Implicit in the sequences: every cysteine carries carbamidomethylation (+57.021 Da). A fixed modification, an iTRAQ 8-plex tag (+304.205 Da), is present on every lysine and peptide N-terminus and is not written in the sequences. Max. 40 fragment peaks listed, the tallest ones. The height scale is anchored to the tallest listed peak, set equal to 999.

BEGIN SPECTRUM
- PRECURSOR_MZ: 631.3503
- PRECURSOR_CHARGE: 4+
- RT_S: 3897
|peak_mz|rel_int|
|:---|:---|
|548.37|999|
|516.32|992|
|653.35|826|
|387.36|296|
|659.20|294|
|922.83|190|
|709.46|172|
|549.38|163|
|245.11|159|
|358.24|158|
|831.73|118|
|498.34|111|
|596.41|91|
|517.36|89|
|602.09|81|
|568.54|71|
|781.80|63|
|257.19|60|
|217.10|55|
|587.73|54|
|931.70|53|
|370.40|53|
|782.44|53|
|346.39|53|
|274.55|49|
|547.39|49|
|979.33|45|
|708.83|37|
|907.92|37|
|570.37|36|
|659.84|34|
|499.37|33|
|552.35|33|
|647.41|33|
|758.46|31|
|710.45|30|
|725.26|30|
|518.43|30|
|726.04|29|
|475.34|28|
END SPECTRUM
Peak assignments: {"475.34": "b2", "548.37": "y2", "549.38": "y2 isotope", "602.09": "y8++", "709.46": "b4", "710.45": "b4 isotope", "725.26": "b10++", "781.80": "b11++", "831.73": "b12++", "931.70": "b14++"}
Candidates:
- VASM[Oxidation]PQEEQELVVTIPK [0.90]
Elemental formula: C97[13C]14H188N26[15N]2O35S; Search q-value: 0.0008; Protein: Bromodomain-containing protein 2 (Brd2, Q6MGA9); Position in protein: 176-192; Precursor neutral mass: 2521.372 Da; Stretches of unproven order: V1-A2, S3-M4, P5-Q9, V13-T14, P16-K17

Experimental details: The sample comes from Rattus rattus. The sample: material: INS-1E insulinoma cells; strain: INS-1E. Proteins were digested with trypsin. The instrument was LTQ Orbitrap Velos, and the fragmentation method was CID. Fragment tolerance: 0.5 m/z.